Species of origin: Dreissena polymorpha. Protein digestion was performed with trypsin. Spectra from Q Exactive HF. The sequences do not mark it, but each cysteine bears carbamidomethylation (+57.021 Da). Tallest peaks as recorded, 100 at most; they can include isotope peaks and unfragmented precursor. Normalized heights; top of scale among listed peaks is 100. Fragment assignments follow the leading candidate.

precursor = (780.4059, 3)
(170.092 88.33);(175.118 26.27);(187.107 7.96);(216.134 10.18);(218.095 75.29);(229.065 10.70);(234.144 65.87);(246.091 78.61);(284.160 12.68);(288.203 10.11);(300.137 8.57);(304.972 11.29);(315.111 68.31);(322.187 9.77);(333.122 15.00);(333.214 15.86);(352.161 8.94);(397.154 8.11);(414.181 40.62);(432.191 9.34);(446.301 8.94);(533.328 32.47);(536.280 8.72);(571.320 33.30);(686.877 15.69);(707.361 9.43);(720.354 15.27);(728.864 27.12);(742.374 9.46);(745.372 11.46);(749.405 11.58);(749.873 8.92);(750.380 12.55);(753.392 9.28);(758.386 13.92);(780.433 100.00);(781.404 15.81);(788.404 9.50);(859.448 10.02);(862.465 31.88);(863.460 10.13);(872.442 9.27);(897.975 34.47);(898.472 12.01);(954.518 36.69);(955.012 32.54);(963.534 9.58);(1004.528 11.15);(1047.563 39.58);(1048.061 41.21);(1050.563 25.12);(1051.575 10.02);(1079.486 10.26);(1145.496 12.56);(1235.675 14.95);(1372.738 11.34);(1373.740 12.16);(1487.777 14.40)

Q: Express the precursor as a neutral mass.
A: (m/z − 1.00728) × 3 = 2338.196 Da.

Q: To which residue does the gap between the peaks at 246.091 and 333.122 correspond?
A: The gap comes to 87.031. The residue that fits is serine (S), residue mass 87.032.

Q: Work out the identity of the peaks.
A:
mz,ion
234.144,y2 +SK
333.214,y3 +V
446.301,y4 +L
533.328,y5 +S
749.405,y7 +TD
963.534,y9 +TL
1050.563,y10 +S
1235.675,y12 +GK
1372.738,y13 +H
686.877,y13(2+)
1487.777,y14 +D
862.465,y16(2+) +HV
897.975,y17(2+) +A
954.518,y18(2+) +I
1047.563,y20(2+) +SV
246.091,b2 +NM
333.122,b3 +S
432.191,b4 +V
216.134,y2-18
229.065,b2-17
315.111,b3-18
414.181,b4-18
218.095,a2
187.107,int(SV)
322.187,int(IAH)
352.161,int(HVD)
898.472,y17(2+) isotope
955.012,y18(2+) isotope
1048.061,y20(2+) isotope
1051.575,y10 isotope
1373.740,y13 isotope

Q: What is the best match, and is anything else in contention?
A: NMSVIAHVDHGKSTLTDSLVSK - 0.99

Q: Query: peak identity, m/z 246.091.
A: The signal at m/z 246.091 corresponds to b2, namely the first 2 residues (NM), charge 1+.